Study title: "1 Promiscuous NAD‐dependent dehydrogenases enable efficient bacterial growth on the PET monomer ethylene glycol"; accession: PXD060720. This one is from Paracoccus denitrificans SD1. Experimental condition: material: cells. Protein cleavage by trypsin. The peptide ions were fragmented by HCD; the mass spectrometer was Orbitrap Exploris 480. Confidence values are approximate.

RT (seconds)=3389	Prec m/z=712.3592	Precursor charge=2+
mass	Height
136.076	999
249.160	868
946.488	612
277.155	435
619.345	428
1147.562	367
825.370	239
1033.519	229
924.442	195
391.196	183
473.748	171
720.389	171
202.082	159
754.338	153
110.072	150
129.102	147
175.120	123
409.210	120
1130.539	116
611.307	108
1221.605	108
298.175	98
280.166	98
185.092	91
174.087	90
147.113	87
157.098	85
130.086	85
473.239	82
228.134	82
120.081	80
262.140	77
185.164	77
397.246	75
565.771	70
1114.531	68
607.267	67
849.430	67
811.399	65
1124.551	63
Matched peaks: immonium F (120.08); y1-18 (129.10); y1-17 (130.09); immonium Y (136.08); y1 (147.11); internal SP-28 (157.10); internal NS-28 (174.09); internal SP (185.09); internal NS (202.08); internal LN (228.13); a2 (249.16); y2 (262.14); b2 (277.16); b3 (391.20); y3 (409.21); internal PLFD (473.24); y8^2 (473.75); y10-17^2 (565.77); y5 (619.35); y6 (720.39); y7 (849.43); y8 (946.49); y9 (1033.52); y10-17 (1130.54); y10 (1147.56)
Suggested sequence: YLNSPETPLFDK (0.99)
PTMs: none; Chemical formula: C66H98N14O21; Precursor mass error: +0.5 ppm; Intensity explained: 78%; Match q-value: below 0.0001; Source protein: DNA primase (dnaG, A1B9E5); Residues: 233-244; Precursor neutral mass: 1422.704 Da; Residues whose order the peaks leave open: Y1-L2, P8-L9
Looks chimeric with: TTPSIVAFTDSER (2+), giving y1 (175.12); y5 (607.27); y6 (754.34); y7 (825.37); y8 (924.44); y10 (1124.55); y11 (1221.61)